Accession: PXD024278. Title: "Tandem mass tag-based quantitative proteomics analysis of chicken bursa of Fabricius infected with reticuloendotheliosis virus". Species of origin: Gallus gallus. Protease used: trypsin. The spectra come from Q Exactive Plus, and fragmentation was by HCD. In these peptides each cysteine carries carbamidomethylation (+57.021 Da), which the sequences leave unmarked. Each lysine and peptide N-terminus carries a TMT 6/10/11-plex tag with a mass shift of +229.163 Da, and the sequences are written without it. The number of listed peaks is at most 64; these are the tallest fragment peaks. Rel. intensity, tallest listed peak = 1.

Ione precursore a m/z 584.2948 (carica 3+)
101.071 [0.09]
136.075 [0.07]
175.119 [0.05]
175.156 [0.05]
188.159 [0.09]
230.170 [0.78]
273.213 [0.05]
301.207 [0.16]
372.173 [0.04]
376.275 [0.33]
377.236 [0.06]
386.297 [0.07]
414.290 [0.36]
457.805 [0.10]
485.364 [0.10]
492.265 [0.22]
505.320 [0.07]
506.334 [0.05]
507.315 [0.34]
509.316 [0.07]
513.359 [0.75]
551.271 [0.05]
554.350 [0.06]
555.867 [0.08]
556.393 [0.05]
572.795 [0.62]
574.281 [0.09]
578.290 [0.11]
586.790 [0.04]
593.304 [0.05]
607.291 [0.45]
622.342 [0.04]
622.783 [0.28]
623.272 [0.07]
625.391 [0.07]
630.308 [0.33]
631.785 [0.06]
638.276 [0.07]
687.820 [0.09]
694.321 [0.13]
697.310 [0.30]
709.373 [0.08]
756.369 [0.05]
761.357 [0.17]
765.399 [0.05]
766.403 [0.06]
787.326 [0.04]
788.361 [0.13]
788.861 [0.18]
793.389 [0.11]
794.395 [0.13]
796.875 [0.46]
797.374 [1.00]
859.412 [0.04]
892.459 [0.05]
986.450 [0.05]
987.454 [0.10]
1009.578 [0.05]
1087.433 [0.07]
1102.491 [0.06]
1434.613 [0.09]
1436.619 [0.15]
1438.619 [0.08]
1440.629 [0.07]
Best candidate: unknown